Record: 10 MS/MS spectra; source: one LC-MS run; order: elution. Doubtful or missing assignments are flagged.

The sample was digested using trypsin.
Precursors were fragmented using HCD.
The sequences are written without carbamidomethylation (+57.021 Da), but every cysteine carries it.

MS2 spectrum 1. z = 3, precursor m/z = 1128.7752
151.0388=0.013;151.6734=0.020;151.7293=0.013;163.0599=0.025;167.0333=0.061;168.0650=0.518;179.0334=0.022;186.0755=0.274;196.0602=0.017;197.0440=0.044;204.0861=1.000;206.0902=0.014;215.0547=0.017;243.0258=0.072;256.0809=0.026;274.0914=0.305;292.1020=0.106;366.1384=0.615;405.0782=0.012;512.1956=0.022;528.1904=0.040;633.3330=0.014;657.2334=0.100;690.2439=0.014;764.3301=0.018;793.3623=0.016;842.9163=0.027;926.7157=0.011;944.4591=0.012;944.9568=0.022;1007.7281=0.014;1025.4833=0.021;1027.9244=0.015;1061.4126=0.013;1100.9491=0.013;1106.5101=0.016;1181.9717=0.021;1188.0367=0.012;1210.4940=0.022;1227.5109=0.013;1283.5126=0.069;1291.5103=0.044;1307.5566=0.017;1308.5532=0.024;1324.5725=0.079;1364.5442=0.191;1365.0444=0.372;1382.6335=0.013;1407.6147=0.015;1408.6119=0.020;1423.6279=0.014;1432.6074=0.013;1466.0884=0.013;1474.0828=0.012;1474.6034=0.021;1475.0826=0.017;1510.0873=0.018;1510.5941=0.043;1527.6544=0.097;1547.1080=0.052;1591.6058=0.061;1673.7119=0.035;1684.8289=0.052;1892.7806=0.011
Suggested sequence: unknown

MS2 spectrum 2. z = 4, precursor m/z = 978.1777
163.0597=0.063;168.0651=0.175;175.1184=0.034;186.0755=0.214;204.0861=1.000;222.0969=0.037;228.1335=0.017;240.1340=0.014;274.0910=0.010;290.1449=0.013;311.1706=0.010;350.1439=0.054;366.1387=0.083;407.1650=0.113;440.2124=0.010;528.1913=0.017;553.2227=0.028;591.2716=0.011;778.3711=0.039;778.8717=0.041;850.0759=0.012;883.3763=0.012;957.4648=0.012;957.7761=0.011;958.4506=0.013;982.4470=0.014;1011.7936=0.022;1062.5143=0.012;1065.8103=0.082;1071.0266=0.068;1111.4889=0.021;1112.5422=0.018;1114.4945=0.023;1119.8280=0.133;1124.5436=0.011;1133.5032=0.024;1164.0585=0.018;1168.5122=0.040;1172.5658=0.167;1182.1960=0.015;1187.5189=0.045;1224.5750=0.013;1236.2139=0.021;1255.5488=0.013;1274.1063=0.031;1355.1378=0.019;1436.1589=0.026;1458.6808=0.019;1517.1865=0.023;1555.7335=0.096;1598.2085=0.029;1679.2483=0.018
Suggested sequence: NLTEKPPHIEVYETAEDR plus an N-glycan near 1769 Da; its composition is open [probable]
Peak identities: 204.0861 oxonium HexNAc, 186.0755 oxonium HexNAc-H2O, 168.0651 oxonium HexNAc-2H2O, 1172.5658 Y1++, 1555.7335 y13, 366.1387 oxonium HexHexNAc, 1071.0266 Y0++, 778.8717 y13++ iso1, 778.3711 y13++, 175.1184 y1, 1274.1063 Y2++, 1436.1589 Y4++, 1517.1865 Y5++, 1011.7936 Y5+++, 1111.4889 y9, 1355.1378 Y3++, 1458.6808 y12, 528.1913 oxonium Hex2HexNAc, 228.1335 b2, 982.4470 y8, 1224.5750 y10, 290.1449 y2, 957.4648 y16++, 883.3763 y7, 591.2716 y5, 957.7761 Y4+++, 311.1706 b3-H2O, 440.2124 b4-H2O

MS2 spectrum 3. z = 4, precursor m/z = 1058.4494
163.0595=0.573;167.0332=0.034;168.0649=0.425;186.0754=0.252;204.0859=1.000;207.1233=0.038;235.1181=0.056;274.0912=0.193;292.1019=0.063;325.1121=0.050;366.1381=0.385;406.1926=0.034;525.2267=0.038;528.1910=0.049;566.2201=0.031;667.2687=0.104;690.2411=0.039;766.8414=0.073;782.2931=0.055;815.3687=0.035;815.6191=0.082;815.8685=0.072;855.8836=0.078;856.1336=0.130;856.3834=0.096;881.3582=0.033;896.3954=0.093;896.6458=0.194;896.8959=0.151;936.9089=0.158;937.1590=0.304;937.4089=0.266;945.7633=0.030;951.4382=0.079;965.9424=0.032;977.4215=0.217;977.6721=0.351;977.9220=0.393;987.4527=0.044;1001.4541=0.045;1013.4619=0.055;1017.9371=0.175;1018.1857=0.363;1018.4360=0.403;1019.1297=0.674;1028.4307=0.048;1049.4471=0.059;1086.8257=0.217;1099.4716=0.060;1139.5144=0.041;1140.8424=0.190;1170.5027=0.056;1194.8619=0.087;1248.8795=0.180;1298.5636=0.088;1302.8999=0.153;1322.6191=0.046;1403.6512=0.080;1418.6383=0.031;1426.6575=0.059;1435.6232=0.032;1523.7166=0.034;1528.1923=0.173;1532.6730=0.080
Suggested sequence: LPNNHSTASPLGMPHGAAAFVDTCSGDK, glycosylated (about 1378 Da of glycan, composition uncertain) [probable]
Peak identities: 204.0859 oxonium HexNAc, 1019.1297 Y1+++, 168.0649 oxonium HexNAc-2H2O, 366.1381 oxonium HexHexNAc, 937.1590 Y5++++ iso1, 937.4089 Y5++++ iso2, 186.0754 oxonium HexNAc-H2O, 1086.8257 Y2+++, 896.6458 Y4++++ iso1, 1140.8424 Y3+++, 1248.8795 Y5+++, 1528.1923 Y1++, 936.9089 Y5++++, 896.8959 Y4++++ iso2, 856.1336 Y3++++ iso1, 667.2687 y6, 856.3834 Y3++++ iso2, 896.3954 Y4++++, 1298.5636 y13, 1194.8619 Y4+++, 815.6191 Y2++++ iso1, 1532.6730 y15, 951.4382 Y0+++, 855.8836 Y3++++, 766.8414 y15++, 815.8685 Y2++++ iso2, 1099.4716 y10, 1426.6575 Y0++, 235.1181 int(PH), 1170.5027 y11, 782.2931 y7, 528.1910 oxonium Hex2HexNAc, 1028.4307 y9, 207.1233 int(PH-CO), 815.3687 Y2++++, 406.1926 y4, 881.3582 y8, 1435.6232 y14, 965.9424 y19++, 566.2201 y5

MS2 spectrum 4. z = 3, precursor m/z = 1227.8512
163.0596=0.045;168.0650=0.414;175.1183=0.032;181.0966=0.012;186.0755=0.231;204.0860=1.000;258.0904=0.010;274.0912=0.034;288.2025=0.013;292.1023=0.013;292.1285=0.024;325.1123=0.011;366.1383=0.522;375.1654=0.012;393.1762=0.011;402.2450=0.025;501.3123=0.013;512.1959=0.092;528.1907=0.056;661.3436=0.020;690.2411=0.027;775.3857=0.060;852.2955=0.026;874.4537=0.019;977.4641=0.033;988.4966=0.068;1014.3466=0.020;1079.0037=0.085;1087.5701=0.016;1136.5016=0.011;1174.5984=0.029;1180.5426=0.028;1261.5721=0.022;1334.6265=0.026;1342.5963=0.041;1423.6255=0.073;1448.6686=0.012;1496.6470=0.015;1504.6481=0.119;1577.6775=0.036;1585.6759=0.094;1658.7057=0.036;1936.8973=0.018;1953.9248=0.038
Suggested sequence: YQTLNCSVNVNCVNIR plus an N-glycan near 1728 Da; its composition is open [probable]
Peak identities: 204.0860 oxonium HexNAc, 366.1383 oxonium HexHexNAc, 168.0650 oxonium HexNAc-2H2O, 186.0755 oxonium HexNAc-H2O, 512.1959 oxonium HexHexNAcFuc, 1079.0037 Y1++, 1423.6255 Y5++, 988.4966 y8, 775.3857 y6, 528.1907 oxonium Hex2HexNAc, 1342.5963 Y4++, 1953.9248 Y0, 977.4641 Y0++, 175.1183 y1, 1174.5984 y10, 1180.5426 Y2++, 1334.6265 y11, 402.2450 y3, 292.1285 b2, 1261.5721 Y3++, 661.3436 y5, 874.4537 y7, 1087.5701 y9, 501.3123 y4, 288.2025 y2, 375.1654 b3-H2O, 1448.6686 y12, 393.1762 b3

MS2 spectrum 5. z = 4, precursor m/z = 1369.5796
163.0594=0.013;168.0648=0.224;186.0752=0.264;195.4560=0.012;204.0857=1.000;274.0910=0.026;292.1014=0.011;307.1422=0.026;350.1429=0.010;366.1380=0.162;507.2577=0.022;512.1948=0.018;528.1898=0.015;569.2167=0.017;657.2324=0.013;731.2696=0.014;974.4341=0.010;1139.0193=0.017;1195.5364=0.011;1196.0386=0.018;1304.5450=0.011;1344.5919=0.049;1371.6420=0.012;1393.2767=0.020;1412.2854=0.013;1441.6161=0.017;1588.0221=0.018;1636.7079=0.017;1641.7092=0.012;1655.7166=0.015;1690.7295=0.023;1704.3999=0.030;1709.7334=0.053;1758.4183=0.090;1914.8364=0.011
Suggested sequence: unassigned

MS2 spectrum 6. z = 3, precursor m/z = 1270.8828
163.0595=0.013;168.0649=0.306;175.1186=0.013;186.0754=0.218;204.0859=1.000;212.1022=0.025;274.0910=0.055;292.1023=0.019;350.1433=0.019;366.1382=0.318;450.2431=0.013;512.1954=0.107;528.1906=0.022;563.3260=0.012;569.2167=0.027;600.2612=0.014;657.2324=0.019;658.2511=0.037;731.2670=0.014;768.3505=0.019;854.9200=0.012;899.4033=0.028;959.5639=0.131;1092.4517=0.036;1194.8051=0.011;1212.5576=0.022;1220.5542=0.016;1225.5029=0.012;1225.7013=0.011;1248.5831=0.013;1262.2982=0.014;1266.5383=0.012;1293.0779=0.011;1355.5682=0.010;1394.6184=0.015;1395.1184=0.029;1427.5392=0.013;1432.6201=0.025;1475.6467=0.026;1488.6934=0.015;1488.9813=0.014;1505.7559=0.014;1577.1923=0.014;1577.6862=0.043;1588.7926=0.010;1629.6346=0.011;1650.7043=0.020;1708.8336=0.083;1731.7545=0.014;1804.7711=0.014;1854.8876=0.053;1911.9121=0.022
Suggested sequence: ENTSDPSLVIAFGR, glycosylated (about 2305 Da of glycan, composition uncertain) [probable]
Peak identities: 204.0859 oxonium HexNAc, 366.1382 oxonium HexHexNAc, 168.0649 oxonium HexNAc-2H2O, 186.0754 oxonium HexNAc-H2O, 959.5639 y9, 512.1954 oxonium HexHexNAcFuc, 1708.8336 Y1, 1854.8876 Y1+Fuc, 528.1906 oxonium Hex2HexNAc, 1911.9121 Y2, 1505.7559 Y0, 175.1186 y1, 450.2431 y4, 854.9200 Y1++, 563.3260 y5

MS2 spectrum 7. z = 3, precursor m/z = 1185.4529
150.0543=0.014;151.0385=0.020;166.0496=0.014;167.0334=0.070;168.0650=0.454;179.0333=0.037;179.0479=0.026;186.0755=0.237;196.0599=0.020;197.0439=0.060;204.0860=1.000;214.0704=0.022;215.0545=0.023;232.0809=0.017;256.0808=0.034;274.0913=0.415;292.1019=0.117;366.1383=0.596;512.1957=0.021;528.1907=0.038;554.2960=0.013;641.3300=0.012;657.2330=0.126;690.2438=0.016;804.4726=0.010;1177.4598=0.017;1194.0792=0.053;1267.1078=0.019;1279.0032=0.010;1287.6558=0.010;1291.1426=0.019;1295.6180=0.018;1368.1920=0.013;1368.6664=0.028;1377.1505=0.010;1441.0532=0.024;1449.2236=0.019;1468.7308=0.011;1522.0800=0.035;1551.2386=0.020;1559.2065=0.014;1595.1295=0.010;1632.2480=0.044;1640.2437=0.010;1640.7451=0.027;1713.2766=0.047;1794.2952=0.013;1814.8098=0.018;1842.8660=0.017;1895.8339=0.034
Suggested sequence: no reliable match

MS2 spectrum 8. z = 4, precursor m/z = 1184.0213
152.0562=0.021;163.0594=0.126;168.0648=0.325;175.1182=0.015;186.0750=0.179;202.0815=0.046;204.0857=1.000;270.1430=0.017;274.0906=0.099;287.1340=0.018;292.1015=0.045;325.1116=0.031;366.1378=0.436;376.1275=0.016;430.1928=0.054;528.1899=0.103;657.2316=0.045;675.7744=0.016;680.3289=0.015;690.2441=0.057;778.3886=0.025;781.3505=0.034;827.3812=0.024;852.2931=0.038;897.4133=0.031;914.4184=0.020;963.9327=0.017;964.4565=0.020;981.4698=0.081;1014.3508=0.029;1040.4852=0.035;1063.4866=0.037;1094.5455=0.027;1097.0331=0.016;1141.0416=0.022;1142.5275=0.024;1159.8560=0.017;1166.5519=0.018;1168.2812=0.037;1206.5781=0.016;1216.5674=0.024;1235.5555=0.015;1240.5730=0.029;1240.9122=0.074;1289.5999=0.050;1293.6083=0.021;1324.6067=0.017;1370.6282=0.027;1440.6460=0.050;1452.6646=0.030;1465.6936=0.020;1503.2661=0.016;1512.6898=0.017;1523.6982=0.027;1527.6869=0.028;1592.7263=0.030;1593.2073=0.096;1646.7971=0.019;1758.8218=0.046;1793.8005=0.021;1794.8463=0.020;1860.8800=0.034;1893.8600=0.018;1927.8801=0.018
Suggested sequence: SNLDPSNVDSLFYAAQASQALSGCEISISNETK with an N-glycan of about 1216 Da, composition not settled [probable]
Peak identities: 204.0857 oxonium HexNAc, 366.1378 oxonium HexHexNAc, 168.0648 oxonium HexNAc-2H2O, 186.0750 oxonium HexNAc-H2O, 528.1899 oxonium Hex2HexNAc, 1593.2073 y30-NH3++, 981.4698 Y2++++, 1240.9122 Y1+++ iso1, 430.1928 b4, 1289.5999 b12, 202.0815 b2, 1758.8218 Y0++, 1452.6646 b13, 1592.7263 y30-H2O++, 1240.5730 Y1+++, 1523.6982 b14, 778.3886 y7, 827.3812 b8, 1142.5275 b11, 1793.8005 b17, 1794.8463 y17, 287.1340 int(QAS), 1324.6067 y12

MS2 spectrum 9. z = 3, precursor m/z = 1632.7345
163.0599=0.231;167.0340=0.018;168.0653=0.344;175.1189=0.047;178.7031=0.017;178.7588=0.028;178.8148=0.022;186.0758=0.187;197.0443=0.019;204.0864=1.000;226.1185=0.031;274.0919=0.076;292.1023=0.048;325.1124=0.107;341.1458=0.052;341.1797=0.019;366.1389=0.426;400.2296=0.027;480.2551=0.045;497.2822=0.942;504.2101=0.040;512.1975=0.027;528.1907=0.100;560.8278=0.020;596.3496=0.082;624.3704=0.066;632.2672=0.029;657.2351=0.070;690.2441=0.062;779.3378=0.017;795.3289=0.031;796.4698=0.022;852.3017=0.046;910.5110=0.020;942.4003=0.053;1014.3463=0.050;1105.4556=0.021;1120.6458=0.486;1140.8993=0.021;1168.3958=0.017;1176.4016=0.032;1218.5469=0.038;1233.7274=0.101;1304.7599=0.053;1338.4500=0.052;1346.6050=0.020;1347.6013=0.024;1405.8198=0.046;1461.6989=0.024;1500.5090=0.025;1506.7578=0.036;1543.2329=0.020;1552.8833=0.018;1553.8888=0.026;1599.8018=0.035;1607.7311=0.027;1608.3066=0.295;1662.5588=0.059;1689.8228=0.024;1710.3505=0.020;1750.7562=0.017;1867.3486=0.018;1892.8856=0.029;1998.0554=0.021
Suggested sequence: YPQDYQFYIQNFTALPLNTVVPPQR with an N-glycan of about 1882 Da, composition not settled, taking the precursor as the M+2 isotope peak [probable]
Peak identities: 204.0864 oxonium HexNAc, 497.2822 y4, 1120.6458 y10, 366.1389 oxonium HexHexNAc, 168.0653 oxonium HexNAc-2H2O, 1608.3066 Y1++, 186.0758 oxonium HexNAc-H2O, 1233.7274 y11, 528.1907 oxonium Hex2HexNAc, 596.3496 y5, 274.0919 oxonium NeuAc-H2O, 657.2351 oxonium HexHexNAcNeuAc, 624.3704 int(PLNTVV), 1304.7599 y12, 942.4003 b7, 341.1458 int(PQD), 292.1023 oxonium NeuAc, 175.1189 y1, 1405.8198 y13, 480.2551 y4-NH3, 504.2101 b4, 1218.5469 b9, 1506.7578 Y0++, 226.1185 int(PQ), 795.3289 b6, 1892.8856 b15, 632.2672 int(PQDYQ), 1607.7311 b12, 400.2296 y3, 512.1975 oxonium HexHexNAcFuc, 1553.8888 y14 iso1, 1347.6013 b10 iso1, 796.4698 y7, 1105.4556 b8, 560.8278 y10++, 910.5110 y8, 1346.6050 b10, 1552.8833 y14, 779.3378 int(PQDYQF)

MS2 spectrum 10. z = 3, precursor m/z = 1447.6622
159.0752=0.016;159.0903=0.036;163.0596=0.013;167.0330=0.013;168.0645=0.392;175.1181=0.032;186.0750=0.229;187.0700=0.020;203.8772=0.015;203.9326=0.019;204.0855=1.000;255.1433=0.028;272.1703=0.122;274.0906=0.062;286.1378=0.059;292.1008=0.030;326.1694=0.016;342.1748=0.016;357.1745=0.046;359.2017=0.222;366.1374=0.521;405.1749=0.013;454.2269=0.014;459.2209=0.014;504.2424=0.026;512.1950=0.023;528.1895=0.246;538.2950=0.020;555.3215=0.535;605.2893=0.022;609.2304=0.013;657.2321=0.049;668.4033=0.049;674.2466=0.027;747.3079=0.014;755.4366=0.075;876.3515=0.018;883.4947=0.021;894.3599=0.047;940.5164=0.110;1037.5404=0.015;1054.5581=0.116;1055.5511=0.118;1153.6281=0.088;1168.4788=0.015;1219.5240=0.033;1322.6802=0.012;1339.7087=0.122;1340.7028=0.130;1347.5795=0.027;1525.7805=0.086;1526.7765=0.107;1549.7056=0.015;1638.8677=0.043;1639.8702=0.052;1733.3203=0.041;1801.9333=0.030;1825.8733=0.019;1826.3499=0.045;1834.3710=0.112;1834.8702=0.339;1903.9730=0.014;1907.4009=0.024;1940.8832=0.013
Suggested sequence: DAVAFTCEPEVQNTTYLWWVNGQSLPVSPR, glycosylated (about 876 Da of glycan, composition uncertain) [probable]
Peak identities: 204.0855 oxonium HexNAc, 555.3215 y5, 366.1374 oxonium HexHexNAc, 168.0645 oxonium HexNAc-2H2O, 1834.8702 Y1++ iso1, 528.1895 oxonium Hex2HexNAc, 186.0750 oxonium HexNAc-H2O, 359.2017 y3, 1340.7028 y12 iso1, 272.1703 y2, 1339.7087 y12, 1054.5581 y10, 1834.3710 Y1++, 940.5164 y9, 1526.7765 y13 iso1, 1153.6281 y11, 1525.7805 y13, 755.4366 y7, 286.1378 b3, 1639.8702 y14 iso1, 668.4033 y6, 894.3599 b8, 357.1745 b4, 1638.8677 y14, 159.0903 immonium W, 1219.5240 b11, 175.1181 y1, 1801.9333 y15, 255.1433 y2-NH3, 1347.5795 b12, 504.2424 b5, 1907.4009 Y1+Fuc++, 512.1950 oxonium HexHexNAcFuc, 605.2893 b6, 883.4947 y8, 187.0700 b2, 538.2950 y5-NH3, 876.3515 b8-H2O, 159.0752 a2, 342.1748 y3-NH3, 326.1694 int(PEV), 1037.5404 y10-NH3, 747.3079 b7-H2O, 454.2269 int(PEVQ), 1322.6802 y12-NH3